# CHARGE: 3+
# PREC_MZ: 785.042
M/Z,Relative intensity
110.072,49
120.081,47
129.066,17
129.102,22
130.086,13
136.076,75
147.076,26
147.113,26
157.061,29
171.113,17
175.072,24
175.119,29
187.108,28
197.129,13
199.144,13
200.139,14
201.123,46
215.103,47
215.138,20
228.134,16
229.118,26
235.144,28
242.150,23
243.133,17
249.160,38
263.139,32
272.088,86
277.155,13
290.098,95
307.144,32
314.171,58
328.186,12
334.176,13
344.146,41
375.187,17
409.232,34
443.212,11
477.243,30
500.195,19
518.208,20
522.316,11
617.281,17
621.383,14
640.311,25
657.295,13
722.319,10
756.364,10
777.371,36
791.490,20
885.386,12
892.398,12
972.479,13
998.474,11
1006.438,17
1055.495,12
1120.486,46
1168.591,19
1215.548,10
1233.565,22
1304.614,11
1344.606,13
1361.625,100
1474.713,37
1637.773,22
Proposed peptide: SSDIDVVYIGALNNDHYGLC[+57.0215]K (99%)
Modifications: carbamidomethylation on C20
Elemental formula: C102H157N27O35S
Calculated monoisotopic mass: 2352.1056 Da
Matched intensity: 81%
Bonds covered: 17 of 20
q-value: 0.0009
Measured neutral mass: 2352.104 Da
Specificity: one end was not made by the enzyme
Residues the ladder does not order: I4-D5, G18-L19
Matched peaks: 147.113: y1; 307.144: y2; 477.243: y4; 640.311: y5; 777.371: y6; 892.398: y7; 1006.438: y8; 1120.486: y9; 1233.565: y10; 1304.614: y11; 1361.625: y12; 1474.713: y13; 1637.773: y14; 175.072: b2; 290.098: b3; 518.208: b5; 617.281: b6; 129.102: y1-H2O; 130.086: y1-NH3; 1215.548: y10-H2O; 1344.606: y12-NH3; 157.061: b2-H2O; 272.088: b3-H2O; 500.195: b5-H2O; 147.076: a2; 129.066: GA internal; 171.113: IG internal; 187.108: DV-CO internal; 199.144: VV internal; 200.139: LN-CO internal; 201.123: DI-CO internal; 215.103: DV internal; 228.134: LN internal; 229.118: DI internal; 235.144: VY-CO internal; 242.150: IGA internal; 249.160: YI-CO internal; 263.139: VY internal; 277.155: YI internal; 314.171: DVV internal; 328.186: IDV internal; 334.176: YIG internal; 344.146: DID internal; 443.212: DIDV internal; 110.072: immonium H; 136.076: immonium Y

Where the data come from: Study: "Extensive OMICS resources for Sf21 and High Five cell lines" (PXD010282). The study covers Spodoptera frugiperda and Trichoplusia ni. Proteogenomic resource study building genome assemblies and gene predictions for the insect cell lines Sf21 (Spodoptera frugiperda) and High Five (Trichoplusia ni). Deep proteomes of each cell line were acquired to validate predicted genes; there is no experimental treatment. Sample details: strain: Sf21; material: cells; extract: tryptic peptides, high pH reversed-phase prefractionated; method: MaxQuant Andromeda peak list, HCD FTMS. Protease for the digest: trypsin. Note that fragments of known charge are reported as if singly charged.